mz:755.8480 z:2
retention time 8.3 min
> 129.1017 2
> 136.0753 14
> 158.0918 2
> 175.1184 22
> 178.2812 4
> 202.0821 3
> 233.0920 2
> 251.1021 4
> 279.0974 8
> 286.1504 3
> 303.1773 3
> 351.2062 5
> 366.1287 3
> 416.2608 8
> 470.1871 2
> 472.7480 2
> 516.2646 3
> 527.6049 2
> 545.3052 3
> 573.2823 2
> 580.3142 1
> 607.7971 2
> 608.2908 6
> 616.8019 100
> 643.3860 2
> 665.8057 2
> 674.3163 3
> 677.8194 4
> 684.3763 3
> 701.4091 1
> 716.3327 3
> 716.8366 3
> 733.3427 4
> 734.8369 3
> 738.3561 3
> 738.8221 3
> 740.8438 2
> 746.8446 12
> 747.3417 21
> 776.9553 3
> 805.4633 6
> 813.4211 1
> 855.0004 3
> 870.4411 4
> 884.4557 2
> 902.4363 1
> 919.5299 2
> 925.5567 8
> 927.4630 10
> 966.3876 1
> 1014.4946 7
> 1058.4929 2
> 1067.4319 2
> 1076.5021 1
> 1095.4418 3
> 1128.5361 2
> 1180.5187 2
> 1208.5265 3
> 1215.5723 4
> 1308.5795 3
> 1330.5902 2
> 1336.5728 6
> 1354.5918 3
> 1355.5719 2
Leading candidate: YDSNSGGEREIQR [0.99]
Modified residues: none
Elemental formula: C60H95N21O25
Calculated monoisotopic mass: 1509.6808 Da
Mass error: +0.4 ppm
Explained intensity: 78%
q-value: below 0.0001
Protein: 26S proteasome regulatory subunit 4 (Psmc1, P62192)
Residues the ladder does not order: G6-E8
Ions assigned: Y immonium 136.0753; y1-NH3 158.0918; y1 175.1184; internal SN 202.0821; a2 251.1021; b2 279.0974; y2-NH3 286.1504; y2 303.1773; b3 366.1287; y3 416.2608; y8++ 472.7480; y9++ 516.2646; y4 545.3052; y10++ 573.2823; y11-H2O++ 607.7971; y11-NH3++ 608.2908; y11++ 616.8019; y12-NH3++ 665.8057; y12++ 674.3163; y5-NH3 684.3763; y5 701.4091; prec-H2O++ 746.8446; prec-NH3++ 747.3417; y6-NH3 813.4211; y7-NH3 870.4411; y8-NH3 927.4630; b9 966.3876; y9-NH3 1014.4946; a10 1067.4319; b10 1095.4418; y10-NH3 1128.5361; a11 1180.5187; b11 1208.5265; y11-NH3 1215.5723; a12 1308.5795; y12-NH3 1330.5902; b12 1336.5728

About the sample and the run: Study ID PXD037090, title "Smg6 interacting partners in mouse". The analysed material came from Mus musculus. The digesting enzyme was trypsin. Acquisition: HCD on LTQ Orbitrap Elite.